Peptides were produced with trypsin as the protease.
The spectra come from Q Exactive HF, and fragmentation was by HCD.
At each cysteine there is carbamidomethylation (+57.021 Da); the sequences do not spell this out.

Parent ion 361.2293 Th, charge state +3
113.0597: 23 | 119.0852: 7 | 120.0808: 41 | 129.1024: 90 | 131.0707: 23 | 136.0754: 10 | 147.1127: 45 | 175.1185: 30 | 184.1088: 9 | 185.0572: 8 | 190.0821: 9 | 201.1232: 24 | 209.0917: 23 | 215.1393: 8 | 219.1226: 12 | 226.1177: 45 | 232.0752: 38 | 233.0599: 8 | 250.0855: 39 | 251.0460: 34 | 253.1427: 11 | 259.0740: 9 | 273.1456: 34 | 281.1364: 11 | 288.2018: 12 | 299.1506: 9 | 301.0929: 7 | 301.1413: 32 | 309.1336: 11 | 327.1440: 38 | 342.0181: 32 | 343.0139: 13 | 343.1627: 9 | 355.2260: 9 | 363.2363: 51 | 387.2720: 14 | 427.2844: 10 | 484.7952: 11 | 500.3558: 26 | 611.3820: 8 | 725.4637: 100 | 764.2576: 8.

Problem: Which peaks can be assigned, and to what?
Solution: [(175.1185, "y1"), (201.1232, "a2"), (219.1226, "b4-NH3++"), (288.2018, "y2"), (355.2260, "prec-H2O+++"), (363.2363, "y6++"), (387.2720, "y3"), (427.2844, "y7++"), (484.7952, "y8++"), (500.3558, "y4"), (611.3820, "y5-NH3"), (725.4637, "y6")]

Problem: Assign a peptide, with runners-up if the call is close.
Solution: {"LDKPQIVLR": "very high"}

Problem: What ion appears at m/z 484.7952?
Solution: The signal at m/z 484.7952 corresponds to y8++, namely the last 8 residues (DKPQIVLR), charge 2+.

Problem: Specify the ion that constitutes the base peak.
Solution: m/z 725.4637 is labelled y6, which refers to the last 6 residues (PQIVLR), charge 1+.